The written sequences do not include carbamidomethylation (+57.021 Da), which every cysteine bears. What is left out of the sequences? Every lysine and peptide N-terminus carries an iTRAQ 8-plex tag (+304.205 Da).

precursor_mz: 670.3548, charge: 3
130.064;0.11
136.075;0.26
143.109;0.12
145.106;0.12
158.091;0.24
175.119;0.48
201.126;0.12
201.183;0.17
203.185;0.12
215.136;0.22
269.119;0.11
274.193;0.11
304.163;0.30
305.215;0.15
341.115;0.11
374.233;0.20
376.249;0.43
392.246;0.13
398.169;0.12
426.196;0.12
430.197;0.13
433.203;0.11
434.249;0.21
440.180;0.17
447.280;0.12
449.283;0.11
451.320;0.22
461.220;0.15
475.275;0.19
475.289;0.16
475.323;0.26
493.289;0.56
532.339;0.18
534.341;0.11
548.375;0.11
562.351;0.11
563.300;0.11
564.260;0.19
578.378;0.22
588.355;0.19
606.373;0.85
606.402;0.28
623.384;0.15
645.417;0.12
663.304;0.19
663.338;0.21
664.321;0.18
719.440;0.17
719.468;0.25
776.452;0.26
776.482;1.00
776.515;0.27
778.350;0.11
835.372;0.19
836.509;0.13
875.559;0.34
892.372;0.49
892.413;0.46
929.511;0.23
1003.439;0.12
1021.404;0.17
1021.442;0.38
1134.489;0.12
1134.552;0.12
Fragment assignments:
| m/z | ion |
|---|---|
| 175.119 | y1 |
| 304.163 | y2 |
| 433.203 | y3 |
| 663.304 | y5 |
| 778.350 | y6 |
| 835.372 | y7 |
| 892.372 | y8 |
| 1021.442 | y9 |
| 1134.489 | y10 |
| 392.246 | b1 |
| 493.289 | b2 |
| 606.373 | b3 |
| 719.468 | b4 |
| 776.482 | b5 |
| 875.559 | b6 |
| 158.091 | y1-NH3 |
| 475.275 | b2-H2O |
| 588.355 | b3-H2O |
| 578.378 | a3 |
| 305.215 | whole tag |
First choice: STIIGVIEGGDVMEER
Conf.: 0.99
PTMs: only the fixed ones
Chemical formula: C78[13C]7H145N22[15N]O30S
Monoisotopic mass: 2008.0454 Da
Bonds covered: 14 of 15
Protein match: Queuine tRNA-ribosyltransferase accessory subunit 2 (QTRT2, A0ABI7XN77)
Neutral mass: 2008.043 Da
Order not fixed by the main ion series: V12-M13

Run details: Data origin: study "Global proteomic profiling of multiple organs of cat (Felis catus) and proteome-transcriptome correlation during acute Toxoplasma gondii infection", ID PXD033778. Sample: Felis catus. Experimental condition: time: 7 days post-infection. Protein cleavage by trypsin. Mass spectrometer: TripleTOF 5600.